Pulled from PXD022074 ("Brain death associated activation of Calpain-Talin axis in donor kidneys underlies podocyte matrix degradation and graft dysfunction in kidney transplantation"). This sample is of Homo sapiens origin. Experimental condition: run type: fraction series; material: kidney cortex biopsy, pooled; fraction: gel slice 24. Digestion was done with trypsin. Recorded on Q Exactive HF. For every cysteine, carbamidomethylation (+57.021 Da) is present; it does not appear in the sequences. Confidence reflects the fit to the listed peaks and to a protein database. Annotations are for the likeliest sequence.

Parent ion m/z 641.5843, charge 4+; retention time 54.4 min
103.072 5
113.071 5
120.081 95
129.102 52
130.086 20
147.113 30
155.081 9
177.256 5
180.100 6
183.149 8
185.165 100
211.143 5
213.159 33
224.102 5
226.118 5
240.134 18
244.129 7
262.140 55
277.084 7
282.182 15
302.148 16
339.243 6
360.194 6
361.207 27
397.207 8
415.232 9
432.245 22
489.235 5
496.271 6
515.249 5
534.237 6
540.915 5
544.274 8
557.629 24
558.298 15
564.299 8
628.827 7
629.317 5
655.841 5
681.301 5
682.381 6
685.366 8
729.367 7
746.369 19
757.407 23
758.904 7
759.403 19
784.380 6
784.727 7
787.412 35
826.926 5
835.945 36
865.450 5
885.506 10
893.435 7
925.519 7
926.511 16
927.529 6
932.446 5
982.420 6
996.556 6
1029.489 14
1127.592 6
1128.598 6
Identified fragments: 185.17 = a2 | 120.08 = F immonium | 262.14 = y2 | 129.10 = y1-H2O | 835.95 = y15++ | 787.41 = y14++ | 213.16 = b2 | 147.11 = y1 | 361.21 = y3 | 557.63 = y15+++ | 757.41 = y7 | 432.25 = y4 | 130.09 = y1-NH3 | 746.37 = b6 | 302.15 = int(FPG) | 282.18 = int(PLA) | 1029.49 = b9-H2O | 885.51 = y8 | 155.08 = int(PG) | 415.23 = int(PGFL) | 564.30 = y10++ | 544.27 = int(PGFLE) | 183.15 = int(PL-CO) | 685.37 = y12++ | 397.21 = int(DPLA) | 758.90 = y13++ | 244.13 = y2-H2O | 277.08 = int(M[Oxidation]E) | 628.83 = y11++ | 893.44 = b7 | 1128.60 = y10 M+1 | 784.38 = y20+++ | 360.19 = b3 | 1127.59 = y10 | 489.24 = b4 | 211.14 = int(PL) | 865.45 = a7 | 826.93 = y15-H2O++ | 515.25 = b9-H2O++
Call: VLM[Oxidation]EKEFPGFLENQKDPLAVDK 99%
Modified residues: oxidation on M3
Molecular formula: C116H183N27O36S
Error: +1.6 ppm
Intensity explained: 80%
Bonds covered: 16 of 21
Protein's organism: Homo sapiens
Precursor neutral mass: 2562.308 Da